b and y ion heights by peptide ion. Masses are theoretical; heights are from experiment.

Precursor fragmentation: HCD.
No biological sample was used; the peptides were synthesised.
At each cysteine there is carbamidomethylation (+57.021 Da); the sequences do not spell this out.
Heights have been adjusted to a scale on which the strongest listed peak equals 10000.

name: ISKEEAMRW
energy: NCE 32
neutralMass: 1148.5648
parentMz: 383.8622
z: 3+
mz: [205.097, 361.198, 475.232, 492.239, 518.748, 563.276, 692.318, 821.361]
I: [200, 700, 1000, 1400, 900, 2900, 4299, 10000]
label: ["y1", "y2", "y7++", "y3", "y8++", "y4", "y5", "y6"]

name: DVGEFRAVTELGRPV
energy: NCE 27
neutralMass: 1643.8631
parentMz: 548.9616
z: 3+
mz: [215.103, 215.139, 272.124, 428.262, 541.346, 549.325, 622.859, 670.388, 687.380, 715.891, 771.436, 775.373, 874.442, 1104.532]
I: [1100, 200, 100, 900, 600, 400, 1100, 300, 500, 10000, 600, 200, 200, 200]
label: ["b2", "y2", "b3", "y4", "y5", "y10++", "y11++", "y6", "y12++", "y13++", "y7", "b7", "b8", "b10"]

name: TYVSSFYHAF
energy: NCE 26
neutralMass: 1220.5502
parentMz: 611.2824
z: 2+
mz: [166.086, 237.123, 265.118, 364.187, 374.182, 451.219, 479.227, 537.246, 538.251, 684.314, 685.319, 771.346, 858.378, 957.446, 1120.510]
I: [800, 10000, 7700, 1400, 1100, 300, 300, 700, 100, 700, 200, 1500, 7300, 8599, 200]
label: ["y1", "y2", "b2", "b3", "y3", "b4", "y8++", "y4", "b5", "y5", "b6", "y6", "y7", "y8", "y9"]

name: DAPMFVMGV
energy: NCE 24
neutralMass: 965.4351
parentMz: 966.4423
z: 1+
mz: [284.124, 306.148, 405.217, 415.165, 552.285, 562.233, 661.301, 780.378, 792.342, 849.363, 851.415]
I: [300, 500, 400, 1100, 900, 4600, 10000, 5601, 4600, 2200, 100]
label: ["b3", "y3", "y4", "b4", "y5", "b5", "b6", "y7", "b7", "b8", "y8"]

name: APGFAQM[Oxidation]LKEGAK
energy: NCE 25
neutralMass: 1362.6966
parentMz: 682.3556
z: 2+
mz: [147.113, 169.097, 275.171, 373.187, 404.214, 444.224, 532.309, 569.800, 598.311, 646.837, 792.428, 832.402, 920.487, 960.497, 991.524, 1089.540, 1195.614, 1217.598]
I: [800, 600, 3000, 2700, 1899, 1600, 600, 1600, 5801, 10000, 900, 800, 2000, 800, 3899, 2900, 2600, 600]
label: ["y1", "b2", "y3", "b4", "y4", "b5", "y5", "y10++", "y11++", "y12++", "y7", "b8", "y8", "b9", "y9", "b10", "y11", "b12"]

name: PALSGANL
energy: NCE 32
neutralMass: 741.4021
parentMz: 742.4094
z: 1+
mz: [169.097, 246.145, 282.181, 369.213, 426.235, 461.235, 497.272, 574.320, 611.315]
I: [10000, 3000, 8799, 4900, 2800, 2500, 6802, 1500, 3799]
label: ["b2", "y2", "b3", "b4", "b5", "y5", "b6", "y6", "b7"]

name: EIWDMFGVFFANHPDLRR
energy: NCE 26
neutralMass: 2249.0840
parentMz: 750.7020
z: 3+
mz: [175.119, 243.134, 328.696, 429.213, 444.304, 489.765, 544.240, 563.299, 636.833, 675.281, 686.368, 714.878, 788.413, 853.933, 911.446, 1004.486]
I: [500, 2000, 200, 300, 400, 200, 700, 500, 2100, 200, 700, 7798, 8198, 5298, 7100, 10000]
label: ["y1", "b2", "y5++", "b3", "y3", "y8++", "b4", "y9++", "y10++", "b5", "y11++", "y12++", "y13++", "y14++", "y15++", "y16++"]

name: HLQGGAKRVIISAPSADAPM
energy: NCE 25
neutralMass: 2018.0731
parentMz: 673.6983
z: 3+
mz: [247.111, 251.150, 318.148, 587.364, 666.399, 758.441, 793.960, 851.473, 886.992]
I: [10000, 600, 500, 200, 700, 200, 300, 2000, 7598]
label: ["y2", "b2", "y3", "b11++", "b13++", "b15++", "b16++", "b17++", "b18++"]

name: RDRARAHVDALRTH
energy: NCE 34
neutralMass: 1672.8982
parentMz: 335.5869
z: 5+
mz: [156.077, 207.116, 214.622, 219.130, 250.140, 257.124, 263.658, 271.152, 272.135, 288.495, 299.177, 316.839, 321.518, 328.191, 340.518, 356.690, 359.860, 363.710, 383.539, 406.225, 413.226, 421.234, 432.239, 473.268, 481.773, 499.274, 510.273, 526.310, 539.287, 574.805, 597.347, 709.398, 712.374, 759.406, 811.442]
I: [7700, 100, 1300, 700, 200, 1801, 900, 200, 2500, 2500, 2200, 300, 800, 300, 200, 1300, 10000, 700, 800, 500, 2200, 400, 1300, 300, 400, 400, 500, 1899, 1100, 200, 1600, 400, 2000, 100, 300]
label: ["y1", "y3++", "b3++", "b5+++", "b4++", "y2", "y4++", "y7+++", "b2", "b7+++", "y5++", "y8+++", "b8+++", "b5++", "y9+++", "y6++", "b9+++", "b6++", "b10+++", "y7++", "y3", "b11+++", "b7++", "b12+++", "b8++", "b4", "y9++", "y4", "b9++", "b10++", "y5", "b12++", "y6", "y13++", "y7"]

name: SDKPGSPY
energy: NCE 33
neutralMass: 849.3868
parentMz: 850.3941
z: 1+
mz: [279.134, 331.161, 366.166, 428.214, 485.235, 520.240, 572.267, 648.335]
I: [8599, 600, 2100, 800, 800, 10000, 4399, 2300]
label: ["y2", "b3", "y3", "b4", "b5", "y5", "b6", "y6"]